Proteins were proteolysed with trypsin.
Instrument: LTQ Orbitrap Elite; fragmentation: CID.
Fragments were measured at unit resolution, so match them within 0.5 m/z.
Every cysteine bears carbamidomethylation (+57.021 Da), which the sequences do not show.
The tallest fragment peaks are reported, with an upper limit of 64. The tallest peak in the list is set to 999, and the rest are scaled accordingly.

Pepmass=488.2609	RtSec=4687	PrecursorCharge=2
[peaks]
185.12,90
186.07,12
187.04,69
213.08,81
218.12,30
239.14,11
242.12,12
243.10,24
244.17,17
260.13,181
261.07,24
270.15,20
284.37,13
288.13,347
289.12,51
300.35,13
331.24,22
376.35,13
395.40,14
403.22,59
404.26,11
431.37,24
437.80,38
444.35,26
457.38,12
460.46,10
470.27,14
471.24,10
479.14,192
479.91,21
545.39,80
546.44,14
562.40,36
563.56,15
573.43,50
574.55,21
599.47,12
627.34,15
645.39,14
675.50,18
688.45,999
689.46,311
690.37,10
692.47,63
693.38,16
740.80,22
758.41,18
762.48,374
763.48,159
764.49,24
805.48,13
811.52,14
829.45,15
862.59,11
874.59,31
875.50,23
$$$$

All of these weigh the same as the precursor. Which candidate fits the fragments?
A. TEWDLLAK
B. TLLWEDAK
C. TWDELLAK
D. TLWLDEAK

Selected: C, TWDELLAK. Matched b and y ion counts: 8 for A, 5 for B, 12 for C and 6 for D.

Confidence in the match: secure, 99%
Peaks accounted for: y2 = 218.12, y3 = 331.24, y4 = 444.35, y5 = 573.43, y6 = 688.45, y7 = 874.59, y7^2 = 437.80, b2 = 288.13, b3 = 403.22, b2-H2O = 270.15, a2 = 260.13, precursor-H2O^2 = 479.14, b3 iso1 = 404.26, y5 iso1 = 574.55, y6 iso1 = 689.46